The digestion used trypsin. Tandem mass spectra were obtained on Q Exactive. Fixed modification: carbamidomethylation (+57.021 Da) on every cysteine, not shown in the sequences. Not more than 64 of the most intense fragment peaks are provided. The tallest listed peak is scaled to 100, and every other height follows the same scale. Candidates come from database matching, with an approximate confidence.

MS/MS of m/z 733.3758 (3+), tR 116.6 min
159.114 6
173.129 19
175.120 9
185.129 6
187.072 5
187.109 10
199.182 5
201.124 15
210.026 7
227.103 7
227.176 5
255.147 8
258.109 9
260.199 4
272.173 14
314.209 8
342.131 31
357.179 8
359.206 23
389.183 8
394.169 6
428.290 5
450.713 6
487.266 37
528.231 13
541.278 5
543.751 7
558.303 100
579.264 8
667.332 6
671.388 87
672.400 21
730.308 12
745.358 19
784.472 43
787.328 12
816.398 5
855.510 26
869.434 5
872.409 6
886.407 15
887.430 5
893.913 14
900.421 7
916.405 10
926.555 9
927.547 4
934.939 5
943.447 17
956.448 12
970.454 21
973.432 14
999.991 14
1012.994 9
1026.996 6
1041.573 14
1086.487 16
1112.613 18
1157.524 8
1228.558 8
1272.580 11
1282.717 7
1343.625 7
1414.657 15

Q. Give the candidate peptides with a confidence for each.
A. {"VSPEDPYQGLADAALLAQSPR": "99%"}

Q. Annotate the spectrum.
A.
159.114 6 a2+
173.129 19 n/a
175.120 9 y1+
185.129 6 int. LA
187.072 5 int. AD
187.109 10 b2+
199.182 5 int. LL-CO
201.124 15 n/a
210.026 7 n/a
227.103 7 int. PE
227.176 5 int. LL
255.147 8 y2-NH3+
258.109 9 int. ADA
260.199 4 n/a
272.173 14 y2+
314.209 8 n/a
342.131 31 int. PED
357.179 8 int. GLAD
359.206 23 y3+
389.183 8 int. PYQ
394.169 6 n/a
428.290 5 n/a
450.713 6 n/a
487.266 37 y4+
528.231 13 b5+
541.278 5 y5-NH3+
543.751 7 n/a
558.303 100 y5+
579.264 8 n/a
667.332 6 n/a
671.388 87 y6+
672.400 21 n/a
730.308 12 int. PEDPYQ
745.358 19 n/a
784.472 43 y7+
787.328 12 n/a
816.398 5 n/a
855.510 26 y8+
869.434 5 n/a
872.409 6 n/a
886.407 15 n/a
887.430 5 n/a
893.913 14 n/a
900.421 7 n/a
916.405 10 b8+
926.555 9 y9+
927.547 4 n/a
934.939 5 n/a
943.447 17 n/a
956.448 12 n/a
970.454 21 n/a
973.432 14 b9+
999.991 14 n/a
1012.994 9 n/a
1026.996 6 n/a
1041.573 14 y10+
1086.487 16 n/a
1112.613 18 y11+
1157.524 8 n/a
1228.558 8 n/a
1272.580 11 b12+
1282.717 7 y13+
1343.625 7 b13+
1414.657 15 b14+

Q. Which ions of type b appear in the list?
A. b2, b5, b8, b9, b12, b13 and b14.

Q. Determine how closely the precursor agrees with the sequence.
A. The m/z should be 733.3744 in theory, so the error is +1.8 ppm.

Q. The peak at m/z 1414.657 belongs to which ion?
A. The identity of the m/z 1414.657 peak is b14+: the first 14 residues (VSPEDPYQGLADAA), charge 1+.